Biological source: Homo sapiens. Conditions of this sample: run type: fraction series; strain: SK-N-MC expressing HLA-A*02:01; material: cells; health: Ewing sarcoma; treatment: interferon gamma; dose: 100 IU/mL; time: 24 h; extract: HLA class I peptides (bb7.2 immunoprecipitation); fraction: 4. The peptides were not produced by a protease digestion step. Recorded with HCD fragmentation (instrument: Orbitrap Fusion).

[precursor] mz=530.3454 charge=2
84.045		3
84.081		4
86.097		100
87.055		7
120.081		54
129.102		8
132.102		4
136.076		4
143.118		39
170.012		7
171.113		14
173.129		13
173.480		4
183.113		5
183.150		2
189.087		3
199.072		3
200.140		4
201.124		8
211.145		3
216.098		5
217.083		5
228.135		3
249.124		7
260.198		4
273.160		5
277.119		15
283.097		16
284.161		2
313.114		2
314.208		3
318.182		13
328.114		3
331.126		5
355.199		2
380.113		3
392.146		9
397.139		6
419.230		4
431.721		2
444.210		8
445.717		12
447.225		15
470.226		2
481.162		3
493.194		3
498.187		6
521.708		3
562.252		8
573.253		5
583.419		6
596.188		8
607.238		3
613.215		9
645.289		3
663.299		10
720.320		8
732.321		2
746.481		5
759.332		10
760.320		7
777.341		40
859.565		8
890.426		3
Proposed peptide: SLLYPLIKL
Match confidence: confident, 99%
Other possibilities: none found
Mods: none | Theoretical neutral mass: 1058.6740 Da | Cleavages seen: 5 of 8 | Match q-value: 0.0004 | Protein match: Bone morphogenetic protein receptor type-2 (BMPR2, Q13873) | Location: 705-713 | Species: Homo sapiens | Measured neutral mass: 1058.676 Da
Assignments:
84.081	immonium K-NH3
86.097	immonium L/I
132.102	y1
136.076	immonium Y
173.129	a2
183.113	b2-H2O
201.124	b2
260.198	y2
314.208	b3
583.419	y5
746.481	y6
859.565	y7